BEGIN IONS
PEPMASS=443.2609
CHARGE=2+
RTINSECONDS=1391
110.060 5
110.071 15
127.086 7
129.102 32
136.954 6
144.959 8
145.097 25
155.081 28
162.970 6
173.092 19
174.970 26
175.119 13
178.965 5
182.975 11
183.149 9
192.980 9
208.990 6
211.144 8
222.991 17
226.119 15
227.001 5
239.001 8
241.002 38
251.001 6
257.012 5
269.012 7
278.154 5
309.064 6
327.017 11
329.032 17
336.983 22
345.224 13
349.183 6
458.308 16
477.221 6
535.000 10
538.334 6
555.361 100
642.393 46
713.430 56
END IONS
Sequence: ATASPIVAR 99%
Modified residues: none; Theoretical neutral mass: 884.5080 Da; Matched intensity: 54%; Bonds covered: 6 of 8; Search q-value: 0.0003; Protein match: WD repeat-containing protein 44 (WDR44, Q5JSH3); Residues: 93-101; Measured neutral mass: 884.507 Da
Assignments:
a2 145.097
b2-H2O 155.081
b2 173.092
y1 175.119
internal PI-CO 183.149
internal PI 211.144
b3-H2O 226.119
y3 345.224
y4 458.308
y5-NH3 538.334
y5 555.361
y6 642.393
y7 713.430

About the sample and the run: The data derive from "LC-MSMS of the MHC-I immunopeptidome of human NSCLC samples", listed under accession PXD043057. Organism: Homo sapiens. Recorded for this sample: material: lung tumor tissue; clinical group: non-small cell lung carcinoma; extract: MHC class I immunoprecipitation (W6/32), eluted peptides. Protease: none. MS/MS acquired on orbitrap.